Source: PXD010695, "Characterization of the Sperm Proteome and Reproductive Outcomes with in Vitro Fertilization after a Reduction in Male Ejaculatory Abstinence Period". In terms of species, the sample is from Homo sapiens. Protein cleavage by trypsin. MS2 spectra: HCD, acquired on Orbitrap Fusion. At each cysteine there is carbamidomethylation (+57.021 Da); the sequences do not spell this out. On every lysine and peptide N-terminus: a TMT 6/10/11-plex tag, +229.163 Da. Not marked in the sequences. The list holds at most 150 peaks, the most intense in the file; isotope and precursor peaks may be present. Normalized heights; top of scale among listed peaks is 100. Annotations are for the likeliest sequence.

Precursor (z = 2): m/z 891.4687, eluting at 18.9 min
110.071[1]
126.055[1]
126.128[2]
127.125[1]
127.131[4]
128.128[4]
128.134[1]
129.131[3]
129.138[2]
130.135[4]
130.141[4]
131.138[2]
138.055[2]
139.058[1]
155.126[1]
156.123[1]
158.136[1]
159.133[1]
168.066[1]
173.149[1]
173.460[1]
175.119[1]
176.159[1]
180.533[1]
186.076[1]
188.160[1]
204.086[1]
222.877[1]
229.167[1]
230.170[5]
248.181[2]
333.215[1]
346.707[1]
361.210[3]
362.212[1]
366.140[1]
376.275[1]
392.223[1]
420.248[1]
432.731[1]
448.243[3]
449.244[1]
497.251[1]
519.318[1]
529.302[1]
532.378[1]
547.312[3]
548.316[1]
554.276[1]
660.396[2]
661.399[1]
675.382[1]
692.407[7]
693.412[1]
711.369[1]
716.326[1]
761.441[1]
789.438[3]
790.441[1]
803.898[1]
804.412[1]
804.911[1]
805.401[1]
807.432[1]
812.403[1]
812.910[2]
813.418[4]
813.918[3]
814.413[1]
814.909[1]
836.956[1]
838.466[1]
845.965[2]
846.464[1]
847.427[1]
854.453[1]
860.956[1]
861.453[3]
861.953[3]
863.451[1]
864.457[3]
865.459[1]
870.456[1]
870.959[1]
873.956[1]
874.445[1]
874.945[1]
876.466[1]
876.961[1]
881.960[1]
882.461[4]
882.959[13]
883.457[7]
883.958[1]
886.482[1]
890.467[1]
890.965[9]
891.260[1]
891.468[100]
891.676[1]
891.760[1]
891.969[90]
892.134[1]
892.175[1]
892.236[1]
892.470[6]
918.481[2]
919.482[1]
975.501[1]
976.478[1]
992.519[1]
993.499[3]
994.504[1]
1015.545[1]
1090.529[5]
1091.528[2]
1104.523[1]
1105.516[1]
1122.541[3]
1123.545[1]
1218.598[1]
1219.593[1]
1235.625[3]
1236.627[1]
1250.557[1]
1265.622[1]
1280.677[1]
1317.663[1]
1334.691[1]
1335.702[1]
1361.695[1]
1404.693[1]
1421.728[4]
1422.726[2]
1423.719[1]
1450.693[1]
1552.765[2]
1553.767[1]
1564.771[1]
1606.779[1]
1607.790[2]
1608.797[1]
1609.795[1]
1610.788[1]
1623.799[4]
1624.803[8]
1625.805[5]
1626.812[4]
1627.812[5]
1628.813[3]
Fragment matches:
m/z 891.468: precursor++
m/z 891.969: precursor++ isotope
m/z 882.959: precursor-NH3++
m/z 883.457: precursor-NH3++ isotope
m/z 692.407: y3
m/z 1090.529: b8
m/z 230.170: cleaved tag
m/z 130.135: reporter ion
m/z 882.461: precursor-H2O++
m/z 127.131: reporter ion
m/z 128.128: reporter ion
m/z 130.141: reporter ion
m/z 1421.728: y10
m/z 547.312: b3
m/z 129.131: reporter ion
m/z 864.457: y5
m/z 361.210: b1
m/z 1235.625: y8
m/z 1122.541: y7
m/z 448.243: b2
m/z 789.438: b5
m/z 993.499: y6
m/z 129.138: reporter ion
m/z 918.481: b6
m/z 660.396: b4
m/z 1422.726: y10 isotope
m/z 131.138: reporter ion
m/z 1091.528: b8 isotope
m/z 126.128: reporter ion
m/z 175.119: y1
m/z 693.412: y3 isotope
m/z 333.215: a1
m/z 1236.627: y8 isotope
m/z 128.134: reporter ion
m/z 519.318: a3
m/z 127.125: reporter ion
m/z 804.412: b10++
m/z 1334.691: y9
m/z 675.382: y3-NH3
m/z 1123.545: y7 isotope
m/z 865.459: y5 isotope
m/z 994.504: y6 isotope
m/z 883.958: precursor-NH3++ 2nd isotope
m/z 1335.702: y9 isotope
m/z 919.482: b6 isotope
m/z 790.441: b5 isotope
m/z 804.911: b10++ isotope
m/z 1105.516: y7-NH3
m/z 529.302: b3-H2O
m/z 975.501: b7
m/z 711.369: y10++
m/z 661.399: b4 isotope
m/z 548.316: b3 isotope
m/z 976.478: y6-NH3
m/z 807.432: y4
m/z 532.378: y2
m/z 1404.693: y10-NH3
m/z 449.244: b2 isotope
m/z 420.248: a2
m/z 1218.598: y8-NH3
m/z 761.441: a5
m/z 1317.663: y9-NH3
m/z 432.731: y5++
m/z 1219.593: y8-NH3 isotope
m/z 362.212: b1 isotope
m/z 1250.557: b9
m/z 497.251: y6++
m/z 1104.523: y7-H2O
m/z 847.427: y5-NH3
m/z 1423.719: y10 2nd isotope
Best hit: MSVIEEGDCKR, probability 99%
Molecular formula: C68[13C]8H130N18[15N]2O24S2
Precursor mass error: +0.6 ppm
Share of listed intensity explained: 76%
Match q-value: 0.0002